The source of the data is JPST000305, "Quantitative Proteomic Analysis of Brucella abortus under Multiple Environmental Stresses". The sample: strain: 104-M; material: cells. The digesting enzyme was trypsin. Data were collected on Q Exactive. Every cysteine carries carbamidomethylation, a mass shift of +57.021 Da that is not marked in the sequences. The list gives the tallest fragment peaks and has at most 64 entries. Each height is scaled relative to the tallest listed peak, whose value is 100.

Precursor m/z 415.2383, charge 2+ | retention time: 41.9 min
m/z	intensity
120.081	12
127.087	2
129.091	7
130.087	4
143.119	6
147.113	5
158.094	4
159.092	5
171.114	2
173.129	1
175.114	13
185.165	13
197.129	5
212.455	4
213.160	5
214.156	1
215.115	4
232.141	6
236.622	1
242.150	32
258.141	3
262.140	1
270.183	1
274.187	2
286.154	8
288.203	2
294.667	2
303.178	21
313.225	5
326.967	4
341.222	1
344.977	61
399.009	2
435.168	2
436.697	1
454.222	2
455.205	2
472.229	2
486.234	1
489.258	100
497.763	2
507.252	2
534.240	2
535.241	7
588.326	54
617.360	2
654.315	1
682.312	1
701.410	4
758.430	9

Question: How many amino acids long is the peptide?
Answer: 8 residues long.

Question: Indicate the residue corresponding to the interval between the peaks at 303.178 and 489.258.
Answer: The gap amounts to 186.080; the matching residue is tryptophan (W) at residue mass 186.079.

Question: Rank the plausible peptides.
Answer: AGLVWAGR - 0.99

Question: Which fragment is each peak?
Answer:
| m/z | ion |
|---|---|
| 232.141 | y2 +GR |
| 303.178 | y3 +A |
| 489.258 | y4 +W |
| 588.326 | y5 +V |
| 294.667 | y5 2+ |
| 701.410 | y6 +L |
| 758.430 | y7 +G |
| 242.150 | b3 +AGL |
| 341.222 | b4 +V |
| 158.094 | y1-NH3 |
| 215.115 | y2-NH3 |
| 286.154 | y3-NH3 |
| 472.229 | y4-NH3 |
| 236.622 | y4-NH3 2+ |
| 214.156 | a3 |
| 313.225 | a4 |
| 143.119 | internal GL-CO |
| 171.114 | internal GL |
| 185.165 | internal LV-CO |
| 213.160 | internal LV |
| 270.183 | internal GLV |
| 159.092 | W immonium |

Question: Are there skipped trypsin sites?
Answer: There are none.

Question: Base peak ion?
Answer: m/z 489.258, ion y4, the last 4 residues (WAGR), charge 1+.